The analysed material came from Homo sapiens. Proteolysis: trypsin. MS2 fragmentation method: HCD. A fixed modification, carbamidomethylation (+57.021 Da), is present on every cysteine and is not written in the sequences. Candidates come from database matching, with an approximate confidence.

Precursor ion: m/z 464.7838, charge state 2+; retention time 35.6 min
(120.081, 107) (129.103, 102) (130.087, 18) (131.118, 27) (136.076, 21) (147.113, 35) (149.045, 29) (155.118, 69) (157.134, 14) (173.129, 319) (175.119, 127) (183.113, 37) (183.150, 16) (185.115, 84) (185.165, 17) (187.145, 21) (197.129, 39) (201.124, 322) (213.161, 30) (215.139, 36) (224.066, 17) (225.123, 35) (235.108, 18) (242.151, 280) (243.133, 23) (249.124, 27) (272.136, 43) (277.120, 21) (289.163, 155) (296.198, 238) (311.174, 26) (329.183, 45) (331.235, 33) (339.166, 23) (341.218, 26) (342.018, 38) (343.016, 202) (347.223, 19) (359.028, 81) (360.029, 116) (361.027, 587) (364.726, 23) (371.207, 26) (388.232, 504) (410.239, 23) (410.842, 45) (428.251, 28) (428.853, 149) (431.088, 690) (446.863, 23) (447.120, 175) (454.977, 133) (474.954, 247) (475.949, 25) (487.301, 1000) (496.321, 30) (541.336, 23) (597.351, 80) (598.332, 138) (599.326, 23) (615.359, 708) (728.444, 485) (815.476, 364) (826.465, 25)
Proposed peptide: LSLQVVNR - 99%
Modified residues: none
Molecular formula: C40H73N13O12
Monoisotopic mass: 927.5502 Da
Error: +3.1 ppm
Protein match: Abnormal spindle-like microcephaly-associated protein (ASPM, Q8IZT6)
Position in protein: 3234-3241
Measured neutral mass: 927.553 Da
Explained peaks: y4 487.301 | y5 615.359 | y3 388.232 | y6 728.444 | y7 815.476 | b2 201.124 | a2 173.129 | int(LQ) 242.151 | b3-H2O 296.198 | y2 289.163 | y5-NH3 598.332 | y1 175.119 | int(SLQ) 329.183 | y2-NH3 272.136 | b2-H2O 183.113 | int(SLQV) 428.251 | int(SLQ-H2O) 311.174 | y3-NH3 371.207 | int(LQV) 341.218 | b5 541.336 | y6^2+ 364.726